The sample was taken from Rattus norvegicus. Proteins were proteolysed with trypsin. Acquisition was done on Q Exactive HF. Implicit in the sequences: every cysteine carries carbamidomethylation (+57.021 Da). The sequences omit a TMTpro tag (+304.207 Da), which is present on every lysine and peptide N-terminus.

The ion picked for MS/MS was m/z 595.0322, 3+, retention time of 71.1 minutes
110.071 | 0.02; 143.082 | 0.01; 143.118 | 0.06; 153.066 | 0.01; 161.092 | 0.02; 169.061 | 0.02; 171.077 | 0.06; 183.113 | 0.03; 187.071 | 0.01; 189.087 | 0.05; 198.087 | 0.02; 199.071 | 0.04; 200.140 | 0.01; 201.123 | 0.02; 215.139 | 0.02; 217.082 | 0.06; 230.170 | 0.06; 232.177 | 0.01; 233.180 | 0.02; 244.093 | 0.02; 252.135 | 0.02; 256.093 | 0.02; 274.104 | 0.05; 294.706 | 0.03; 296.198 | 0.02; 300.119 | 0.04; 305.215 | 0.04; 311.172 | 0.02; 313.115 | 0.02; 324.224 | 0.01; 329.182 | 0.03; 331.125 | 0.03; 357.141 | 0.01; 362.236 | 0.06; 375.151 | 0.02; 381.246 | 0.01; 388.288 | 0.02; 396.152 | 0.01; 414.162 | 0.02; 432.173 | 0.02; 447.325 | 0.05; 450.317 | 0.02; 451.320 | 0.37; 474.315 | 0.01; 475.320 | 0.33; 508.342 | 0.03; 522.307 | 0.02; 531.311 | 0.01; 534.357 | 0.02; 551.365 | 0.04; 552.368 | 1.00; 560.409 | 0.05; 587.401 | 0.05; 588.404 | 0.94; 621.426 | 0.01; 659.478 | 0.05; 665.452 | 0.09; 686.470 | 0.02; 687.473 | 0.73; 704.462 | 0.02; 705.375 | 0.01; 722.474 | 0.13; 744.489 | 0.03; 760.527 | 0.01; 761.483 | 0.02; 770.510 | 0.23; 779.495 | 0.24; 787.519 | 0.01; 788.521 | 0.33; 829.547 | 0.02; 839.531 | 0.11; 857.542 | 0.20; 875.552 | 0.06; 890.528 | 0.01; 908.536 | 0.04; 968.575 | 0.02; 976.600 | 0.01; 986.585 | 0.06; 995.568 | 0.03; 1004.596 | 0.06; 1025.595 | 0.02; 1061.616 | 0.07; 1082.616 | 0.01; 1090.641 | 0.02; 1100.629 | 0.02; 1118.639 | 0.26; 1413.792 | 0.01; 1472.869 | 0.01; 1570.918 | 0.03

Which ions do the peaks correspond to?
| m/z | ion |
|---|---|
| 161.09 | int TS-CO |
| 169.06 | int EG-H2O |
| 171.08 | int TS-H2O |
| 183.11 | int VT-H2O |
| 187.07 | int EG |
| 189.09 | int TS |
| 199.07 | int SE-H2O |
| 201.12 | int VT |
| 215.14 | int IT |
| 217.08 | int SE |
| 244.09 | int EGG |
| 256.09 | int SEG-H2O |
| 274.10 | int SEG |
| 305.22 | tag ion |
| 324.22 | y3-H2O++ |
| 329.18 | int GGIT |
| 331.13 | int SEGG |
| 362.24 | b1 |
| 375.15 | int TSEG |
| 381.25 | y5-H2O++ |
| 447.33 | a2 |
| 451.32 | y1 |
| 475.32 | b2 |
| 534.36 | y2-H2O |
| 552.37 | y2 |
| 560.41 | a3 |
| 588.40 | b3 |
| 659.48 | a4 |
| 665.45 | y3 |
| 687.47 | b4 |
| 704.46 | y4-H2O |
| 722.47 | y4 |
| 760.53 | a5 |
| 761.48 | y5-H2O |
| 770.51 | b5-H2O |
| 779.50 | y5 |
| 788.52 | b5 |
| 857.54 | b6-H2O |
| 875.55 | b6 |
| 890.53 | y6-H2O |
| 908.54 | y6 |
| 976.60 | a7 |
| 986.59 | b7-H2O |
| 995.57 | y7 |
| 1004.60 | b7 |
| 1061.62 | b8 |
| 1090.64 | a9 |
| 1100.63 | b9-H2O |
| 1118.64 | b9 |

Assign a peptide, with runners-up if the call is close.
GILVTSEGGITK, 99%

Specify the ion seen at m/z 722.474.
The peak at m/z 722.474 comes from y4, that is, the last 4 residues (GITK), charge 1+.